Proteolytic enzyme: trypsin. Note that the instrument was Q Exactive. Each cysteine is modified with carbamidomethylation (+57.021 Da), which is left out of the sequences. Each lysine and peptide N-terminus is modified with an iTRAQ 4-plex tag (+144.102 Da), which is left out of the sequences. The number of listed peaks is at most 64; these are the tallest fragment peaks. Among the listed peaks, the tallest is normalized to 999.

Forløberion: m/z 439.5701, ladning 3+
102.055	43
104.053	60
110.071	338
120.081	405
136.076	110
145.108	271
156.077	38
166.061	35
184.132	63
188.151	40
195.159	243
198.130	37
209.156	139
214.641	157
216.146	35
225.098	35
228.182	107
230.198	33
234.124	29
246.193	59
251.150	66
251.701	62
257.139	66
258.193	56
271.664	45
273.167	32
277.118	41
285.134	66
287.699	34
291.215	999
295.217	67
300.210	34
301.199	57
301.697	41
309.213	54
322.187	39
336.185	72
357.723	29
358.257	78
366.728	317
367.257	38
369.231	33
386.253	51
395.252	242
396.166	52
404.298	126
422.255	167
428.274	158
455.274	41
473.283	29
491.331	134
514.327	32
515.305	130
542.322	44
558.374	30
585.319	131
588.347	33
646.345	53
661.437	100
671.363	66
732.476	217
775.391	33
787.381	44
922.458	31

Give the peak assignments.
291.215 is y1 | 428.274 is y2 | 214.641 is y2(2+) | 515.305 is y3 | 646.345 is y4 | 775.391 is y5 | 922.458 is y6 | 258.193 is b1 | 395.252 is b2 | 198.130 is b2(2+) | 542.322 is b3 | 271.664 is b3(2+) | 671.363 is b4 | 336.185 is b4(2+) | 230.198 is a1 | 367.257 is a2 | 514.327 is a3 | 225.098 is int. SH | 257.139 is int. HF-CO | 277.118 is int. FE | 285.134 is int. HF | 102.055 is imm E | 104.053 is imm M | 110.071 is imm H | 120.081 is imm F | 145.108 is cleaved tag

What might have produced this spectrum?
LHFEMSHK (confidence 0.99)

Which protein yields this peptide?
A-kinase anchor protein 3 (Akap3, O88987), residues 98 to 105.

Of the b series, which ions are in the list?
b1, b2, b3 and b4.